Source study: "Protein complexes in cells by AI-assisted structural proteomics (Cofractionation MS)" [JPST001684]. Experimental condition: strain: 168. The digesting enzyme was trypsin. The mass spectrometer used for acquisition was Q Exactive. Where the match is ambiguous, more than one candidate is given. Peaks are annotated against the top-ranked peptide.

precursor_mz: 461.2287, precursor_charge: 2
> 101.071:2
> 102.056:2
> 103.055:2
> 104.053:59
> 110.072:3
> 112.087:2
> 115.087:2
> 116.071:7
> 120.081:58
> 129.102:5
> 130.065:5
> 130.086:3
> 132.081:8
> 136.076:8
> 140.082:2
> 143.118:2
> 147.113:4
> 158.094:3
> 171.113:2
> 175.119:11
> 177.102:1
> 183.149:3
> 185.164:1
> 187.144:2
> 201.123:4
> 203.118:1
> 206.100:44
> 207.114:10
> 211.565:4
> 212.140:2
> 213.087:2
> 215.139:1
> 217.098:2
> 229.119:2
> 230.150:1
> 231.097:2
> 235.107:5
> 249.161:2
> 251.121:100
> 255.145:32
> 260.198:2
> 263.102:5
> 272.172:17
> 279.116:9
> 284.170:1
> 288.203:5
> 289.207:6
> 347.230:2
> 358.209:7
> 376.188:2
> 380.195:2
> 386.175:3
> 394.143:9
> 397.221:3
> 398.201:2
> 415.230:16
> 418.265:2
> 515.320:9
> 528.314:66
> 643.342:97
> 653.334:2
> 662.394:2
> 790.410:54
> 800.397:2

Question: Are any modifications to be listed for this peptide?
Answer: Yes: methylation on E5.

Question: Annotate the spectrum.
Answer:
104.053,Imm-M
112.087,Imm-R-NH3
120.081,Imm-F
158.094,y1-NH3
175.119,y1
201.123,internal DI-CO
229.119,internal DI
235.107,internal FD-CO
251.121,a2
255.145,y2-NH3
263.102,internal FD
272.172,y2
279.116,b2
376.188,internal FDI
394.143,b3
397.221,y3-H2O
398.201,y3-NH3
415.230,y3
528.314,y4
643.342,y5
790.410,y6

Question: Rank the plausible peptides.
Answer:
1. MFDIE[Methyl]PR: 90%

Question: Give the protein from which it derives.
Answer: Phosphate acetyltransferase (pta, P39646), residues 191 to 197.